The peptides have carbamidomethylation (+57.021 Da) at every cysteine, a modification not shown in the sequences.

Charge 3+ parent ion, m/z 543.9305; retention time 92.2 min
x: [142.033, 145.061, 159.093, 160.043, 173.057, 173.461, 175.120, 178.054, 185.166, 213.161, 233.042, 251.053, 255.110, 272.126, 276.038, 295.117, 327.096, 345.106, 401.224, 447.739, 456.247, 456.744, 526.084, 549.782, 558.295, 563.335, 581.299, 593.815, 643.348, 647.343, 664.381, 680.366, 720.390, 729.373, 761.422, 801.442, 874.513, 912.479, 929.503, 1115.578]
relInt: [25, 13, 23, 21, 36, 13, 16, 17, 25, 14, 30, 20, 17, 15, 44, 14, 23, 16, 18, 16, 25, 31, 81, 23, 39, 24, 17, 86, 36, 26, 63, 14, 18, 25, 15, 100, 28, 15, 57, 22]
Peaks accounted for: [(175.12, "y1"), (563.34, "y4"), (664.38, "y5"), (801.44, "y6"), (401.22, "y6^2"), (929.50, "y7"), (1115.58, "y8"), (558.30, "y8^2"), (593.82, "y9^2"), (643.35, "y10^2"), (729.37, "y12^2"), (173.06, "b2"), (345.11, "b4"), (912.48, "y7-17"), (456.25, "y7-18^2"), (456.74, "y7-17^2"), (549.78, "y8-17^2"), (327.10, "b4-18"), (145.06, "a2"), (272.13, "int(GDV)"), (159.09, "immonium W")]
Sequence: GDGDVAWQHTQLFR
ID confidence: very high, 99%
PTMs: none
Backbone bonds with an ion: 9 of 13
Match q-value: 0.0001
Protein's organism: Homo sapiens
Observed mass: 1628.770 Da
Residues whose order the peaks leave open: G1-D2, G3-D4, Q11-F13

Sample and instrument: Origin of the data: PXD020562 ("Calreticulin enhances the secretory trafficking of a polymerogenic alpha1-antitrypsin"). The sample was obtained from Homo sapiens. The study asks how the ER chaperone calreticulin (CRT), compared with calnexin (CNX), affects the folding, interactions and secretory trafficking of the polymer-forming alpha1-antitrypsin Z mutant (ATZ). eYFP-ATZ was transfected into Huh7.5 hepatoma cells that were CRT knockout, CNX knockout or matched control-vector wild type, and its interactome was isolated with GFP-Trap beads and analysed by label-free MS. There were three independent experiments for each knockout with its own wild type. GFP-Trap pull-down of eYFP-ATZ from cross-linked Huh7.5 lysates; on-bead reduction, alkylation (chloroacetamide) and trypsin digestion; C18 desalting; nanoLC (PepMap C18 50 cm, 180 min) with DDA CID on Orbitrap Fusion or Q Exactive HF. Conditions of this sample: strain: Huh7.5; material: hepatoma cells; treatment: transfected with eYFP-ATZ; extract: GFP-Trap pull-down of eYFP-ATZ. Digestion: trypsin. For these spectra the fragmentation method was HCD.